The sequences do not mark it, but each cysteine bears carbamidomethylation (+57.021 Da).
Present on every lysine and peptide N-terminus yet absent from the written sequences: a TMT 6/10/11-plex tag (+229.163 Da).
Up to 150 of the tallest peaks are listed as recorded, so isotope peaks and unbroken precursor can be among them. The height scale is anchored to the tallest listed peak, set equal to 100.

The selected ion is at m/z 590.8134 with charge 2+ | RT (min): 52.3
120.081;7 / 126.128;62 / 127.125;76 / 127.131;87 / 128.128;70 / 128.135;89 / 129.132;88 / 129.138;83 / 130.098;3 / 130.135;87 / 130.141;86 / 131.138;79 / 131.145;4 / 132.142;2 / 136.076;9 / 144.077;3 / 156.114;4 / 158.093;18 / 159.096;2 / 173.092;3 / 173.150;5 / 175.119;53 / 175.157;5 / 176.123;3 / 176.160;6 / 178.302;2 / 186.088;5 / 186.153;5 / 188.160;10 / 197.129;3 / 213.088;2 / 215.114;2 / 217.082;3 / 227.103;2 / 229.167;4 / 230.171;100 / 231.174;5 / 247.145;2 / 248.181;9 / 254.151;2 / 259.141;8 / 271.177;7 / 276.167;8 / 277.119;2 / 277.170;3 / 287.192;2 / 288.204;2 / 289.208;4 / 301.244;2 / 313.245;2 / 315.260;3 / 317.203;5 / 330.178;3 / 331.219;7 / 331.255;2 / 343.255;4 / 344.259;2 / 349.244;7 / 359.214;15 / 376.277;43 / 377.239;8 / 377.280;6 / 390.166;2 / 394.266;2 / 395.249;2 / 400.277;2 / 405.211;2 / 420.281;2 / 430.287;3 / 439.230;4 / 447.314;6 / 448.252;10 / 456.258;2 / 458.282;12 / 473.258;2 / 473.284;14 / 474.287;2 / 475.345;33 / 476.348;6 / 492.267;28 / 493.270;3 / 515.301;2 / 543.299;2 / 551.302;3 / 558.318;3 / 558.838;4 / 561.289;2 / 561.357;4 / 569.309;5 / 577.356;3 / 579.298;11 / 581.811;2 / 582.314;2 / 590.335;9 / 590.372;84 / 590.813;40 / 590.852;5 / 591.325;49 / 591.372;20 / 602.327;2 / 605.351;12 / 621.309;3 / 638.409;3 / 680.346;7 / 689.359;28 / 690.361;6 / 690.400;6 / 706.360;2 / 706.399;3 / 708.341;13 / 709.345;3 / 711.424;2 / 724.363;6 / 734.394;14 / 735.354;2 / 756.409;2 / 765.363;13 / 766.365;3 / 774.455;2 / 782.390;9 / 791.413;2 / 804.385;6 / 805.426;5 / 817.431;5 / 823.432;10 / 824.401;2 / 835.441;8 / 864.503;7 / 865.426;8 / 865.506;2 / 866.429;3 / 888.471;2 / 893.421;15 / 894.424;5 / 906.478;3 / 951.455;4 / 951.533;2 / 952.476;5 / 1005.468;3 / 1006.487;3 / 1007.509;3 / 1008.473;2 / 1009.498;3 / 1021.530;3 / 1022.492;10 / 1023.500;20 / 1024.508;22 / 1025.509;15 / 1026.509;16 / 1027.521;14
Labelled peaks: 175.119 y_1 +R, 288.204 y_2 +L, 473.284 y_4 +GQ, 602.327 y_5 +E, 689.359 y_6 +S, 804.385 y_7 +D, 377.239 b_1 +F, 492.267 b_2 +D, 579.298 b_3 +S, 708.341 b_4 +E, 765.363 b_5 +G, 893.421 b_6 +Q, 158.093 y_1-NH3, 271.177 y_2-NH3, 456.258 y_4-NH3, 561.289 b_3-H2O, 349.244 a_1, 551.302 a_3, 680.346 a_4, 865.426 a_6, 581.811 precursor-H2O^2, 590.813 precursor^2, 120.081 imm. F, 230.171 tag ion, 126.128 reporter, 127.125 reporter, 127.131 reporter, 128.128 reporter, 128.135 reporter, 129.132 reporter, 129.138 reporter, 130.135 reporter, 130.141 reporter, 131.138 reporter, 131.145 reporter, 132.142 reporter+i, 159.096 y_1-NH3+i, 176.123 y_1+i, 231.174 tag ion+i, 474.287 y_4+i, 493.270 b_2+i, 582.314 precursor-H2O^2+i, 690.361 y_6+i, 709.345 b_4+i, 766.365 b_5+i, 866.429 a_6+i, 894.424 b_6+i
Ranking: {"FDSEGQLR": 0.99}
Modifications: only the fixed ones; Intensity explained: 63%; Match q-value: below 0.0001; Source protein: Phosphoenolpyruvate carboxykinase [GTP], mitochondrial (Pck2, Q8BH04); Taxon: Mus musculus; Residues the ladder does not order: none
Likely interfering peptide: EVFETATR/2 at m/z 591.32, with 276.167 y_2, 448.252 y_4, 458.282 b_2, 605.351 b_3, 724.363 y_6, 734.394 b_4, 823.432 y_7, 835.441 b_5, 906.478 b_6

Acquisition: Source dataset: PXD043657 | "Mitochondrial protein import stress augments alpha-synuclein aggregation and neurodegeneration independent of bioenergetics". In terms of species, the sample is from Mus musculus. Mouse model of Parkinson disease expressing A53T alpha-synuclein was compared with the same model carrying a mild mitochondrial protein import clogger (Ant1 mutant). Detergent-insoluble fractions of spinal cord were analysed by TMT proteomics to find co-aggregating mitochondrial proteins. Recorded for this sample: material: spinal cord, Triton X-100 insoluble fraction; extract: 0.5% Triton X-100 insoluble fraction. Protease: trypsin. Mass spectrometer used: Orbitrap Fusion Lumos.